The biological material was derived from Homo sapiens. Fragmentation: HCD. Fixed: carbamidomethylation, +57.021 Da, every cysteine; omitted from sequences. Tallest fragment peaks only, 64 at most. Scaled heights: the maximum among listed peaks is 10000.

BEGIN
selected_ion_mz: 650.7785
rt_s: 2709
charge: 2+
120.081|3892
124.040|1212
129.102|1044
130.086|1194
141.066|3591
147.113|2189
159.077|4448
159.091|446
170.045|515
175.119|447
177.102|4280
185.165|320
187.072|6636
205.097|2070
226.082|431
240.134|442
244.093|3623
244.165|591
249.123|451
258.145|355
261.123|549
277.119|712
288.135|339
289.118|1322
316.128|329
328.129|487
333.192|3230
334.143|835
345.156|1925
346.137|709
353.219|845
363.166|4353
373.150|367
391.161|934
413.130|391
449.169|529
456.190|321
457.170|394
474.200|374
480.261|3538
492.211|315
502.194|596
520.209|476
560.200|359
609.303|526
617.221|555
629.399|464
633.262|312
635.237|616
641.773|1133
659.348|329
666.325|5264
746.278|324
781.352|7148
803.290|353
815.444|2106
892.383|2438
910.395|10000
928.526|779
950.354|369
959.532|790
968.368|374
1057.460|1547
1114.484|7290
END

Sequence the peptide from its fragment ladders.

The precursor has m/z 650.7785 and charge 2+, which gives a neutral mass of 1299.542 Da.

y-ion ladder, read starting at the C-terminus, from H2O plus a proton (19.018):
y1 147.113: +128.095 = K
y2 333.192: +186.079 = W
y3 480.261: +147.069 = F
y4 609.303: +129.042 = E
y5 666.325: +57.022 = G
y6 781.352: +115.027 = D
y7 910.395: +129.043 = E
y8 1057.460: +147.065 = F
y9 1114.484: +57.024 = G
Subtracting the last y ion from MH+: 186.07 = tentatively W, or A + D, or E + G, order unknown

Take a proton (1.007) as the start and read the b series from the N-terminus:
b(n) 187.072: +186.065 = tentatively W, or A + D, or E + G, order unknown
b(n) 244.093: +57.021 = G
b(n) 391.161: +147.068 = F
b(n) 520.209: +129.048 = E
b(n) 635.237: +115.028 = D
b(n) 968.368: +333.131 = tentatively F + W, or M(+15.99) + W, order unknown
MH+ less water exceeds the last b ion by 314.17, corresponding to tentatively K + W, order unknown

Putting the steps together: (186.065 Da)GFEDGEFWK. This is not a full sequence.

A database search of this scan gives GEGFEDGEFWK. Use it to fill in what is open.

- GE: calculated 186.064, observed 186.065
Total: 1299.541 Da calculated, 1299.542 Da from the precursor.

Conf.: secure
Fragment assignments: 120.081 (imm. F), 129.102 (y1-H2O), 130.086 (y1-NH3), 147.113 (y1), 159.077 (a2), 159.091 (imm. W), 177.102 (int. GF-CO), 187.072 (b2), 205.097 (int. GF), 226.082 (b3-H2O), 244.093 (b3), 249.123 (int. FE-CO), 277.119 (int. FE), 316.128 (int. EGF-H2O), 333.192 (y2), 334.143 (int. EGF), 363.166 (a4), 373.150 (b4-H2O), 391.161 (b4), 449.169 (int. GFED), 480.261 (y3), 492.211 (a5), 502.194 (b5-H2O), 520.209 (b5), 609.303 (y4), 617.221 (b6-H2O), 635.237 (b6), 641.773 (p-H2O²⁺), 666.325 (y5), 781.352 (y6), 803.290 (b8-H2O), 892.383 (y7-H2O), 910.395 (y7), 950.354 (b9-H2O), 968.368 (b9), 1057.460 (y8), 1114.484 (y9)